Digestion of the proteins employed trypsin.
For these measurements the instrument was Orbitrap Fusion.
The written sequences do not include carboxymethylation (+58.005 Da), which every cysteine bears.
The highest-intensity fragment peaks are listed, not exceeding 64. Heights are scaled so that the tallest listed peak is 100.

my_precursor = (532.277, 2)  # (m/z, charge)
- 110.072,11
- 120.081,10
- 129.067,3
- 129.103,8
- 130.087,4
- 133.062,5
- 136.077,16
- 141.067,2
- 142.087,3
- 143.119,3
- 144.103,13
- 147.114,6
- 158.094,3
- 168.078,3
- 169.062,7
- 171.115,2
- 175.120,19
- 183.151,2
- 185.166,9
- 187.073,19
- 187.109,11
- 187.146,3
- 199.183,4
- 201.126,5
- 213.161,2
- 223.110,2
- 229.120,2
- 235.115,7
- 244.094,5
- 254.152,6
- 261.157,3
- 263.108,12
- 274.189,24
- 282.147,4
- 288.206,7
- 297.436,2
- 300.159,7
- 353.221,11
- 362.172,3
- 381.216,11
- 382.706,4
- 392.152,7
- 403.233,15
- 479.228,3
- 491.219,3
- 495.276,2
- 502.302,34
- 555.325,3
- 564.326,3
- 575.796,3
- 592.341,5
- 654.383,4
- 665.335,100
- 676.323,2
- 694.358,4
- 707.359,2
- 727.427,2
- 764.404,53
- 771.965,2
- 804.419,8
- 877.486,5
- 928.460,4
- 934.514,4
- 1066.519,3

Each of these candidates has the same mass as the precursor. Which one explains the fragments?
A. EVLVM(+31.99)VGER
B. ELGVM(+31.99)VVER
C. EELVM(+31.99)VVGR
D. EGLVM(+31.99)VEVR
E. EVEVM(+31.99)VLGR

D; EGLVM(+31.99)VEVR. How many b and y ions does each candidate match? 3 for A, 8 for B, 3 for C, 11 for D and 3 for E.

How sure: 0.90
What each peak is:
y1	175.120
y2	274.189
y3	403.233
y4	502.302
y5	665.335
y6	764.404
y6^2	382.706
y7	877.486
y8	934.514
b2	187.073
b3	300.159
y1-NH3	158.094
b2-H2O	169.062
b3-H2O	282.147
b4-H2O	381.216
internal GL-CO	143.119
internal GL	171.115
internal LV-CO	185.166
internal VE-CO	201.126
internal LV	213.161
internal VE	229.120
internal VM(+31.99)-CO	235.115
internal VM(+31.99)	263.108
internal M(+31.99)VE	392.152
internal VM(+31.99)VE	491.219